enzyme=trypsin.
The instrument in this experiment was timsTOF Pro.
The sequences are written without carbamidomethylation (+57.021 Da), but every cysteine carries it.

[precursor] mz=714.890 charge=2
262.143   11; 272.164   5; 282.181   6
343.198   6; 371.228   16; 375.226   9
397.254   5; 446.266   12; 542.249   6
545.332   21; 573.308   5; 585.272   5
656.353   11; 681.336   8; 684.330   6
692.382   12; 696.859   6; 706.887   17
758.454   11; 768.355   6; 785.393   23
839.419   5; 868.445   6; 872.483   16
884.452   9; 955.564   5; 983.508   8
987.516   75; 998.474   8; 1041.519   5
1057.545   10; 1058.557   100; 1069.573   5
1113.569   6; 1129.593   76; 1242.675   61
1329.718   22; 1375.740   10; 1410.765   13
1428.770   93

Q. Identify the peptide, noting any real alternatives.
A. VSLAADNNVVAIDK
Chance of being right: 99%

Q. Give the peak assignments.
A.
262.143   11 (y2); 272.164   5 (int SLA); 282.181   6 (b3-H2O)
343.198   6 (int SLAA); 371.228   16 (b4); 375.226   9 (y3)
397.254   5 (unassigned); 446.266   12 (y4); 542.249   6 (unassigned)
545.332   21 (y5); 573.308   5 (unassigned); 585.272   5 (unassigned)
656.353   11 (y13-H2O++); 681.336   8 (unassigned); 684.330   6 (unassigned)
692.382   12 (unassigned); 696.859   6 (unassigned); 706.887   17 (unassigned)
758.454   11 (y7); 768.355   6 (b8-NH3); 785.393   23 (b8)
839.419   5 (unassigned); 868.445   6 (unassigned); 872.483   16 (y8)
884.452   9 (b9); 955.564   5 (unassigned); 983.508   8 (b10)
987.516   75 (y9); 998.474   8 (unassigned); 1041.519   5 (y10-NH3)
1057.545   10 (unassigned); 1058.557   100 (y10); 1069.573   5 (unassigned)
1113.569   6 (unassigned); 1129.593   76 (y11); 1242.675   61 (y12)
1329.718   22 (y13); 1375.740   10 (unassigned); 1410.765   13 (unassigned)
1428.770   93 (p)